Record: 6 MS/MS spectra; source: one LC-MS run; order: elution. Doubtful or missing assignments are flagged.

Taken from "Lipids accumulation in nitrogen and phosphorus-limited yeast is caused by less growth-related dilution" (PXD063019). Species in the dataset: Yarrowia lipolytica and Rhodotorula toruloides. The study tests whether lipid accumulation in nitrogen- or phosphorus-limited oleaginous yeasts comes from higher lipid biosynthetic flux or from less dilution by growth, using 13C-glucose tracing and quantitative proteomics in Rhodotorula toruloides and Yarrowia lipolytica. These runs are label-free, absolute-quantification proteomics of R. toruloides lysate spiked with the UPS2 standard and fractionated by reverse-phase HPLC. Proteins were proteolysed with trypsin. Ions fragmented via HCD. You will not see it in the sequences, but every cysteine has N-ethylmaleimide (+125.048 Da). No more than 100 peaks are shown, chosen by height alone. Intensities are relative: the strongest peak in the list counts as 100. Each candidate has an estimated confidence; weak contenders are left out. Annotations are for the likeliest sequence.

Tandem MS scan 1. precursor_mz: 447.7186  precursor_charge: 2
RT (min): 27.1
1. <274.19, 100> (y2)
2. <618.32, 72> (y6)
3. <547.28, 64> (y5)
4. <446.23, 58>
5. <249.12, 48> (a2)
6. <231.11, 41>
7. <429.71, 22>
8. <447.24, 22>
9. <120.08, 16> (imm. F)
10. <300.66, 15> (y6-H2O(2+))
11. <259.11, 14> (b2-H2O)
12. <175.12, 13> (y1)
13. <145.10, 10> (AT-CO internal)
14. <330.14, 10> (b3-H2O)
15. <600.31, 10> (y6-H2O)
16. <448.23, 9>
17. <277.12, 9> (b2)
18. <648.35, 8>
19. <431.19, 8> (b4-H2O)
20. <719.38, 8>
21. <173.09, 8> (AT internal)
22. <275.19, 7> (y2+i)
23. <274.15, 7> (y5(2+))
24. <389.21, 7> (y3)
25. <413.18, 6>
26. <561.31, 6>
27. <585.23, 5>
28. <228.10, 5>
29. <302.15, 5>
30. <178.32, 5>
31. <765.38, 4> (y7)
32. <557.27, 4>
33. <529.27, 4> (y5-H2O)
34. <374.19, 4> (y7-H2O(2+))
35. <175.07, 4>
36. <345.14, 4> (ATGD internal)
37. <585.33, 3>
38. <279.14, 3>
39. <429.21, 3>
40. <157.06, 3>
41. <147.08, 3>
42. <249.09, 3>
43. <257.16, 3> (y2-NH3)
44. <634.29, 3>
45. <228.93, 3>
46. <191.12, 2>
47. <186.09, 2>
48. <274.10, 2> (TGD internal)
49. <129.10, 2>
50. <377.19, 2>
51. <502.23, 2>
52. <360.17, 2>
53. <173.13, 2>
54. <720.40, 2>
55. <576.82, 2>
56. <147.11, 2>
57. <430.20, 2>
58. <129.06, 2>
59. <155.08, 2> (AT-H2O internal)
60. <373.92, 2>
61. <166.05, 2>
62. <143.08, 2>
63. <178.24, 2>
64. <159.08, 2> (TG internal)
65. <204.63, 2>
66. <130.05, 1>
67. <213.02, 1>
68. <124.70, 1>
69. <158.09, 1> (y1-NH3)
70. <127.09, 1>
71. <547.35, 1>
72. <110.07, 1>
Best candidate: EFATGDVR
Posterior probability: 99%
Order not shown by the fragments: T4-G5

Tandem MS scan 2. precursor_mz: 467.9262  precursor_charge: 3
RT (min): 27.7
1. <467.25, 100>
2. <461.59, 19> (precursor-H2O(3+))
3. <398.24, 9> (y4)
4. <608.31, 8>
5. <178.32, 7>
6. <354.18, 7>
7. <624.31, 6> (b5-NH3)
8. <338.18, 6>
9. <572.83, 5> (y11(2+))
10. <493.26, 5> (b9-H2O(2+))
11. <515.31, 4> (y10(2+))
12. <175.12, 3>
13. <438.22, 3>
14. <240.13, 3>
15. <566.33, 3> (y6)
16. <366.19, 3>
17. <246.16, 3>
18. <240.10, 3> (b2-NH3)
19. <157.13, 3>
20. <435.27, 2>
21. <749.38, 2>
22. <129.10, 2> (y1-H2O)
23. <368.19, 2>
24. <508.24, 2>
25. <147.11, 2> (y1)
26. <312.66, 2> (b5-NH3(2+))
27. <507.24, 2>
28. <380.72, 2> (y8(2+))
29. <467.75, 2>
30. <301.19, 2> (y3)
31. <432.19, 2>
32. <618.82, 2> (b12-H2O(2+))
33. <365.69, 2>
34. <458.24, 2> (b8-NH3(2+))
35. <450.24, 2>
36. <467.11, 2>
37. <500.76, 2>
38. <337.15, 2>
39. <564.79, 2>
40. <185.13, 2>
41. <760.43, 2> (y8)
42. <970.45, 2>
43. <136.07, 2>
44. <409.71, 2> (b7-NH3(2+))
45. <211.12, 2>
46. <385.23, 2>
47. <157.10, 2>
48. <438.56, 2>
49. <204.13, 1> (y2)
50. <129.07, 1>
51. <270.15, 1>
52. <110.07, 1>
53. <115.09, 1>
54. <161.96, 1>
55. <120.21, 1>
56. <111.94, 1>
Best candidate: QQDIRPPPAPPGK at M+1
Posterior probability: 99%
Order not shown by the fragments: I4-R5, P8-A9

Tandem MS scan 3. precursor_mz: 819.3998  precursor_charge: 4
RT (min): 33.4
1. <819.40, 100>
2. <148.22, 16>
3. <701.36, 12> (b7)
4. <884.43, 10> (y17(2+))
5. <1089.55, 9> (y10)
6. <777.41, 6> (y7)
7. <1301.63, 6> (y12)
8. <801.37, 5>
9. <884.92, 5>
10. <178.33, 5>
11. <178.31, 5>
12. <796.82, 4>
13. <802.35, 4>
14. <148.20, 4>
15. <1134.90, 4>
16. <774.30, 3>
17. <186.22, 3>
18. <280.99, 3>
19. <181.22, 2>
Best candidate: RTTSGPTPPPSAASQAPNPASPDPSQPAAEPHR
Posterior probability: 60%
Could also be: other (prob. 40%)

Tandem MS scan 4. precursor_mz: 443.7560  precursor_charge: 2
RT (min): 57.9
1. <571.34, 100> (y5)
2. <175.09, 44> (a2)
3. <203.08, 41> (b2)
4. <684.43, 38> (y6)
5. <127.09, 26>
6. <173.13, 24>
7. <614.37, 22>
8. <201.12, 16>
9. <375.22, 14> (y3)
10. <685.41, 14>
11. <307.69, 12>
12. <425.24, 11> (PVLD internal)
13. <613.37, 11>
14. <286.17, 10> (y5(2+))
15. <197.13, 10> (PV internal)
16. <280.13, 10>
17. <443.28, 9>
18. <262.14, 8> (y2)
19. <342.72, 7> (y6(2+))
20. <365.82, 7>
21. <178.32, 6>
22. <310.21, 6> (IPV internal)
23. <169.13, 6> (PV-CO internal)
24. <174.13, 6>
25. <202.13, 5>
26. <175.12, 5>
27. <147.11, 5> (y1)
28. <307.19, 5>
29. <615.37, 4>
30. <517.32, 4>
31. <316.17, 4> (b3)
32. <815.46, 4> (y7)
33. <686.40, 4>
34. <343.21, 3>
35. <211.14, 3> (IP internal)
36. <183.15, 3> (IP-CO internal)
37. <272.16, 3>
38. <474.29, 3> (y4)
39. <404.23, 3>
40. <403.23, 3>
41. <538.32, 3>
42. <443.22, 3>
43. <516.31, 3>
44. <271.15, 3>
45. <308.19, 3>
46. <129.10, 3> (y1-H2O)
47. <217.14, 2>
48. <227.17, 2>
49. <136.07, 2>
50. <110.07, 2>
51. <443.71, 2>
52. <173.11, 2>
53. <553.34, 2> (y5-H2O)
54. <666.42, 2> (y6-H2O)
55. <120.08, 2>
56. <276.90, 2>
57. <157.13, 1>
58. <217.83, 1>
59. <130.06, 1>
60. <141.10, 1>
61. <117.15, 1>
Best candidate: AMIPVLDK
Posterior probability: 99%
Order not shown by the fragments: none

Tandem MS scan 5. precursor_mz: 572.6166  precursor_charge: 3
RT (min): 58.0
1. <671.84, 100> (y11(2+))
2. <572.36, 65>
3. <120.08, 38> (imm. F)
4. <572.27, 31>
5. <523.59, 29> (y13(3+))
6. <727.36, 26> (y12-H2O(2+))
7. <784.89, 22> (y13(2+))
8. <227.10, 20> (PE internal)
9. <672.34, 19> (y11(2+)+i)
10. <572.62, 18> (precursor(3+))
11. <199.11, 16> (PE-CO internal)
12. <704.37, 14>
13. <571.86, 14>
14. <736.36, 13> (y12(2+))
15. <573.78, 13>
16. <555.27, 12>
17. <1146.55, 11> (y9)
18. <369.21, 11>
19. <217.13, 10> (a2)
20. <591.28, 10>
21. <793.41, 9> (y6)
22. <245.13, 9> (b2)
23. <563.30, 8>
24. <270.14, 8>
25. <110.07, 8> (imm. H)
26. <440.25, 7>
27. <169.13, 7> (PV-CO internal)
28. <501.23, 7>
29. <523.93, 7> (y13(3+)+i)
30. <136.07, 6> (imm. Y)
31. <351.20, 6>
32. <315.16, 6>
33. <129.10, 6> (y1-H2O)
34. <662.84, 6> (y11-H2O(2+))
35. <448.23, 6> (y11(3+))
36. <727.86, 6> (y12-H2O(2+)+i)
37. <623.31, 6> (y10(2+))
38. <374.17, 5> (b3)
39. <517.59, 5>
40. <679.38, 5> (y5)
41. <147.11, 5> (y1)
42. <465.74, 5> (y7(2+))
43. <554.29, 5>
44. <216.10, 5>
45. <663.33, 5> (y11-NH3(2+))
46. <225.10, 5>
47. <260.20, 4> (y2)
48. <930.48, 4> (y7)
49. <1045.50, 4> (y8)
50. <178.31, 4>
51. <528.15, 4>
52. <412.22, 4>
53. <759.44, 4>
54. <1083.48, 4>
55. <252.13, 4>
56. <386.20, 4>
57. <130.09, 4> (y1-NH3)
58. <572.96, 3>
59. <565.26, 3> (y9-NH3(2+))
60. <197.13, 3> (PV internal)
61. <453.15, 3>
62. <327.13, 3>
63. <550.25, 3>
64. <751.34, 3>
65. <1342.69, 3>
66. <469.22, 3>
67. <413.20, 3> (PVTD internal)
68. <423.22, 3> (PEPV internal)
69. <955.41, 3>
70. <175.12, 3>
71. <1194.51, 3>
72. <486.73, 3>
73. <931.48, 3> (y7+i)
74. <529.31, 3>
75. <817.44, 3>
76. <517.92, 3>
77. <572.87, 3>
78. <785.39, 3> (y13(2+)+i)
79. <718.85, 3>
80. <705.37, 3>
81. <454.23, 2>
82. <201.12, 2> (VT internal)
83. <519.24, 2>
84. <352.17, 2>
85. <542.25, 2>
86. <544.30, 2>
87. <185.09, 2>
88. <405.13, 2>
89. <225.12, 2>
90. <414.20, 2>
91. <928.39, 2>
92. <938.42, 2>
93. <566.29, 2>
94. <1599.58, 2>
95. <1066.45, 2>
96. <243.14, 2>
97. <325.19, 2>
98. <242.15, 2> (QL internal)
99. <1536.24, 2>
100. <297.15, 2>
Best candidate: FPEPVTDHNYQQLK
Posterior probability: 99%
Order not shown by the fragments: Y10-Q12

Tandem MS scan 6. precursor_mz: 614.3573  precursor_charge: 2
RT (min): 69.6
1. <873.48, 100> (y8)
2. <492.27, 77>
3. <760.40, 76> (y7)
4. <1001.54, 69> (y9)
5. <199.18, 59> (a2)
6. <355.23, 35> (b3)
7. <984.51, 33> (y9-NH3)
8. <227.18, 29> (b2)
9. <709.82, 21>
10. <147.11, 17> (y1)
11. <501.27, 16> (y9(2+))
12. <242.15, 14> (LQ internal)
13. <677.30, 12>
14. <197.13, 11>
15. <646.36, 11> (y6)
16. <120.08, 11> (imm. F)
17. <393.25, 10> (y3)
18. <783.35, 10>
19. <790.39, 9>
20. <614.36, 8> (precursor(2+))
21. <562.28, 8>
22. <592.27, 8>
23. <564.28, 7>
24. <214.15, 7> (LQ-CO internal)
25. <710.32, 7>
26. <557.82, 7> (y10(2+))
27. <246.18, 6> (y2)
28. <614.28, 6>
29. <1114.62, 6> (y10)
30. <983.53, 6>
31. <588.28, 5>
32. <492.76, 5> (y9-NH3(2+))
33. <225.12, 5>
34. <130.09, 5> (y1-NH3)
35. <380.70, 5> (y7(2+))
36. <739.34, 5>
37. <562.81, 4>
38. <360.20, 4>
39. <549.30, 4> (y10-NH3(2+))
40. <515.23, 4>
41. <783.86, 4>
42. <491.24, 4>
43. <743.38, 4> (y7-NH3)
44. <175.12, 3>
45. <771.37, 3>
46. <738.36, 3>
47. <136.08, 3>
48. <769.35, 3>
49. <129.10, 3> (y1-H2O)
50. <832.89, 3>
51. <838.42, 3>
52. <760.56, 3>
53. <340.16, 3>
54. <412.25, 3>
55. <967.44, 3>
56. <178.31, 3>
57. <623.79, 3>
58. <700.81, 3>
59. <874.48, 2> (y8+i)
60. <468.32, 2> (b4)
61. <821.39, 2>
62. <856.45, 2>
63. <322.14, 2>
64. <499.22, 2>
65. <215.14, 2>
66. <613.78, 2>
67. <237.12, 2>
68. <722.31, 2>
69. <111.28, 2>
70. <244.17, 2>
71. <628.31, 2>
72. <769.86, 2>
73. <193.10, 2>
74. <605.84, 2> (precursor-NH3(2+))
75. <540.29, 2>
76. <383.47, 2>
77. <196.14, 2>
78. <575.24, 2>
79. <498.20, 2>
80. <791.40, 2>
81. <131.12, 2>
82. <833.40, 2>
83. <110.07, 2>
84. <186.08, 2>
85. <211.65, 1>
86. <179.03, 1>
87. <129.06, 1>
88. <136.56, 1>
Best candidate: LLQINN[Ammonia-loss]GVFVK
Posterior probability: 60%
Could also be: LLQIN[Ammonia-loss]NGVFVK (prob. 10%); other (prob. 30%)
These differ only in where the modification sits.